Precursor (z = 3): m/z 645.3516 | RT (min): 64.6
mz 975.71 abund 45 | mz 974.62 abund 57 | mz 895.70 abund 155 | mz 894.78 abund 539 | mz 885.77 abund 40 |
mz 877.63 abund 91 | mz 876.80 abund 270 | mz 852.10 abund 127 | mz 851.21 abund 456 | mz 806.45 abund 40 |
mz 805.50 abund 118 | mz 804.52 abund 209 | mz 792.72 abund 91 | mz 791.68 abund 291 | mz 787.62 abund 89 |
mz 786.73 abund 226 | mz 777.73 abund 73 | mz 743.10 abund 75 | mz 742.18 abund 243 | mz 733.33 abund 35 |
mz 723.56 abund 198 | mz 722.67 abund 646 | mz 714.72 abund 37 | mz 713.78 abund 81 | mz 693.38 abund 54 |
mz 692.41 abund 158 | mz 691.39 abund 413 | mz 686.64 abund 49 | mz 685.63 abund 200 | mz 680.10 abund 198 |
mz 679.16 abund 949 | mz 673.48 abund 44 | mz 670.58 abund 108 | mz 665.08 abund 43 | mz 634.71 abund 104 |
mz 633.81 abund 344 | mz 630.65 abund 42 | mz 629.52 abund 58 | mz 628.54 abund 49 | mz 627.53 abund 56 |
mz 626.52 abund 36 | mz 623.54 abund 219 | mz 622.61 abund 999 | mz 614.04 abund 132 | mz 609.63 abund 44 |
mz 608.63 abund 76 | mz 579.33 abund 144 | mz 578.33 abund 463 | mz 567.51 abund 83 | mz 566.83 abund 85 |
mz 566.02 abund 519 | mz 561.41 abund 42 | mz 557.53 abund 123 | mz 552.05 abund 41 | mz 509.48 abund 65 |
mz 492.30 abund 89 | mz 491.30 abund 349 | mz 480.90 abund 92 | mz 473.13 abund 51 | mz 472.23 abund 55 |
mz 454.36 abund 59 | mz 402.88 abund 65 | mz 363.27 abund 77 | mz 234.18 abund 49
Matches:
* ARNDIYNLGILISQESK | secure, 99%
Mods: none; Elemental formula: C84H140N24O28; Intensity explained: 62%; Measured neutral mass: 1933.033 Da; Residues whose order the peaks leave open: A1-Y6, N7-L8
Ion assignments: 234.18 [y(2)+] | 363.27 [y(3)+] | 491.30 [y(4)+] | 578.33 [y(5)+] | 691.39 [y(6)+] | 804.52 [y(7)+] | 402.88 [y(7)++] | 974.62 [y(9)+] | 733.33 [b(6)+] | 480.90 [b(8)++] | 509.48 [b(9)++] | 566.02 [b(10)++] | 622.61 [b(11)++] | 679.16 [b(12)++] | 722.67 [b(13)++] | 786.73 [b(14)++] | 851.21 [b(15)++] | 894.78 [b(16)++] | 673.48 [y(6)-H2O+] | 492.30 [y(4)+ isotope] | 579.33 [y(5)+ isotope] | 692.41 [y(6)+ isotope] | 805.50 [y(7)+ isotope] | 975.71 [y(9)+ isotope]

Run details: Species listed for the study: Streptococcus agalactiae FSL S3-026 and Streptococcus dysgalactiae subsp. equisimilis SK1249. The proteins had been digested by trypsin. Low-resolution MS/MS; allow 0.5 m/z on fragment masses.